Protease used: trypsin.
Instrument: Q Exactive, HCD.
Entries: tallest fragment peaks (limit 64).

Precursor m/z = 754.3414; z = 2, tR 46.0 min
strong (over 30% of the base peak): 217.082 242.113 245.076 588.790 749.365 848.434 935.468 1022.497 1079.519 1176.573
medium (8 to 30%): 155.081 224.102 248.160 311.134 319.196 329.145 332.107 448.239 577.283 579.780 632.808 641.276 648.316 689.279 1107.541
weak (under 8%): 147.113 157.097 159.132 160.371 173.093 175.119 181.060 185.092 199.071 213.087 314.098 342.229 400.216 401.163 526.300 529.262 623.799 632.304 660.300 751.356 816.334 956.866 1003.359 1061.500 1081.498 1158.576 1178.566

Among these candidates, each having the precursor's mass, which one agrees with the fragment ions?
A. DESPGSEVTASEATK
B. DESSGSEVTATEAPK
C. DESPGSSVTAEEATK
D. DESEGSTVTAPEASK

It's C: DESPGSSVTAEEATK.

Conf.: secure
What each peak is:
y12^2 588.790
y7 749.365
y11 1079.519
b2 245.076
y12 1176.573
a2 217.082
y10 1022.497
y9 935.468
internal-SPG 242.113
y8 848.434
y6 648.316
internal-PG 155.081
y12-H2O^2 579.780
b3 332.107
y4 448.239
y5 577.283
y3 319.196
y2 248.160
internal-SPGS 329.145
internal-SPG-H2O 224.102
y1 147.113
b3-H2O 314.098
internal-PGSSVT 529.262
internal-SP-CO 157.097
y13^2 632.304
y11-H2O 1061.500
internal-AEEA 401.163
internal-SP 185.092
internal-TA 173.093